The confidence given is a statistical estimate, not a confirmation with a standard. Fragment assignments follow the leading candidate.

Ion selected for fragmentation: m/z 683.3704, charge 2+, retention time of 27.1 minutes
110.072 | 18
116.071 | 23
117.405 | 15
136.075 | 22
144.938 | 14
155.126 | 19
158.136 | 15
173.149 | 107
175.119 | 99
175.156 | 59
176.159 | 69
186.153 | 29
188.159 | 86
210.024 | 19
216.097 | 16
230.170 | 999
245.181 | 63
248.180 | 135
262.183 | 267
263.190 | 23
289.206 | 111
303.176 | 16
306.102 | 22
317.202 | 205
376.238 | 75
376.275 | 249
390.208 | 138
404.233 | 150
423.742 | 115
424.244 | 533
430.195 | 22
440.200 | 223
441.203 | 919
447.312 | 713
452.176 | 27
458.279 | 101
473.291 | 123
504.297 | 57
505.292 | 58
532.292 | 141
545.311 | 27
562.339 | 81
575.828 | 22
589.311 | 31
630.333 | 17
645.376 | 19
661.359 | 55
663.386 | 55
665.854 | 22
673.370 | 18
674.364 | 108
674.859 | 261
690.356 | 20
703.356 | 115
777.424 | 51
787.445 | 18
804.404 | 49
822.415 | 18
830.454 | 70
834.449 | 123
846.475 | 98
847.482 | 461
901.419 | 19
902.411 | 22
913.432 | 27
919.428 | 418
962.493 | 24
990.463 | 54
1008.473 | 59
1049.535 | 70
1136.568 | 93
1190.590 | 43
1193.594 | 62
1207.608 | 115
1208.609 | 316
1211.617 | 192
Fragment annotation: 376.275 is y1+ +K(+229.16) | 447.312 is y2+ +A | 562.339 is y3+ +D | 663.386 is y4+ +T | 777.424 is y5+ +N | 834.449 is y6+ +G | 1049.535 is y8+ +SQ | 317.202 is b1+ +(+229.16)-S | 404.233 is b2+ +S | 532.292 is b3+ +Q | 589.311 is b4+ +G | 703.356 is b5+ +N | 804.404 is b6+ +T | 919.428 is b7+ +D | 990.463 is b8+ +A | 545.311 is y3-NH3+ | 645.376 is y4-H2O+ | 901.419 is b7-H2O+ | 902.411 is b7-NH3+ | 289.206 is a1+ | 376.238 is a2+ | 504.297 is a3+ | 674.364 is p-H2O++ | 674.859 is p-NH3++ | 230.170 is intact tag
Proposed peptide: (+229.16)-SSQGNTDAK(+229.16)
Probability correct: 99%
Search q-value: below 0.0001
Protein's organism: Mus musculus
Residues the ladder does not order: none

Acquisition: The sample under study is from Mus musculus. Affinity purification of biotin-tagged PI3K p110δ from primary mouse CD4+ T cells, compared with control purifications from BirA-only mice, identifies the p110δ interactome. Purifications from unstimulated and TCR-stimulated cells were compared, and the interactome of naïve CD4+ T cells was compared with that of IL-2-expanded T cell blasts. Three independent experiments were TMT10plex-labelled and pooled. Experimental condition: material: CD4+ T cell blasts; extract: streptavidin affinity purification; mixed: p110δ-AviTag vs control pull-down, unstimulated vs TCR-stimulated. Proteins were digested with trypsin. Data were collected with HCD fragmentation on Q Exactive Plus.